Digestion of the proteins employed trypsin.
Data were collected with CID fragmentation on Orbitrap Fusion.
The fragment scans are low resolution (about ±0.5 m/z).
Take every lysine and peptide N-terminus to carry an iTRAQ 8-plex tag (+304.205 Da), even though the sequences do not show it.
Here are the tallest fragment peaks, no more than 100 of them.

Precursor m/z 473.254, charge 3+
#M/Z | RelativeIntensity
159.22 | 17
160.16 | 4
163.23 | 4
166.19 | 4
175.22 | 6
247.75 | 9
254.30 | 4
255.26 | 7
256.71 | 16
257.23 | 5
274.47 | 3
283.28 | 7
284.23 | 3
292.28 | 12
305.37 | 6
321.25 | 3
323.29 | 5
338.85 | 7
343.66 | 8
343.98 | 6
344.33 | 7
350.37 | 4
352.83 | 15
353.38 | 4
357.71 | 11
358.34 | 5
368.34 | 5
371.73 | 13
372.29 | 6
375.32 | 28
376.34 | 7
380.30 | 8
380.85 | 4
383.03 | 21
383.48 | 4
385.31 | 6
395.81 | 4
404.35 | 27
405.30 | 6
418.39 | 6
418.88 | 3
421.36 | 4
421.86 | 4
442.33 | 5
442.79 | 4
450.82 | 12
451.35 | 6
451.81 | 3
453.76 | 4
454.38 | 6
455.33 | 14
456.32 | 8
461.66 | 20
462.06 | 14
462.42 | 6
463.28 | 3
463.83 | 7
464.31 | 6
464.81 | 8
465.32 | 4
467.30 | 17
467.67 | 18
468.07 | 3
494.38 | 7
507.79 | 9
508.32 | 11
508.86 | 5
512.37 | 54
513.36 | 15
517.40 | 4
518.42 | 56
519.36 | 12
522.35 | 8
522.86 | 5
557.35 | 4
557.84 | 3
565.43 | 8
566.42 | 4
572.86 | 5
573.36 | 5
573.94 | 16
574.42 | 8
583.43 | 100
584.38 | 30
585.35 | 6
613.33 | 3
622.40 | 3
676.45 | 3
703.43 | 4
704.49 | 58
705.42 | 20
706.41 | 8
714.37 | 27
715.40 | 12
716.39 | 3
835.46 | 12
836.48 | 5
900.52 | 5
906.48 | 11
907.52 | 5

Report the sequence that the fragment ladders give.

The 3+ precursor at m/z 473.254 corresponds to a neutral mass of 1416.740 Da.

The y series goes from the C-terminus, and its starting value is water plus a proton (19.018):
y1 175.22: +156.20 = R
y3 375.32: +200.10 = perhaps A + E, or C + P, or L/I + S, or T + V (order unknown)
y4 512.37: +137.05 = H
y5 583.43: +71.06 = A
y6 714.37: +130.94 = M
y7 900.52: +186.15 = W
Last y -> MH+ (whole peptide): 517.23 = perhaps G + R, or N + V, after taking off the terminal +304.21 (order unknown)

b series from the N-terminal end, starting value H+ (1.007):
b1 404.35: +403.34 = V with the terminal +304.21
b2 518.42: +114.07 = N
b3 704.49: +186.07 = W
b4 835.46: +130.97 = M
b5 906.48: +71.02 = A

Putting the steps together: VNWMAH[gap 200.10]R. This is not a full sequence.

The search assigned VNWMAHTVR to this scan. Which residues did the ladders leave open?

200.10: TV, 200.116 by calculation
The whole peptide comes to 1416.760 Da, against 1416.740 measured.

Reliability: very strong, 99%
Marked peaks: Imm-W = 159.22; y1 = 175.22; y4-H2O++ = 247.75; y4++ = 256.71; y5++ = 292.28; b3++ = 352.83; y6++ = 357.71; y3 = 375.32; b1 = 404.35; b1 M+1 = 405.30; y7++ = 450.82; p-H2O+++ = 467.67; y8++ = 507.79; y4 = 512.37; y4 M+1 = 513.36; b2 = 518.42; b2 M+1 = 519.36; b6++ = 522.35; y5 = 583.43; y5 M+1 = 584.38; a3 = 676.45; b3 = 704.49; b3 M+1 = 705.42; y6 = 714.37; y6 M+1 = 715.40; b4 = 835.46; b4 M+1 = 836.48; y7 = 900.52; b5 = 906.48; b5 M+1 = 907.52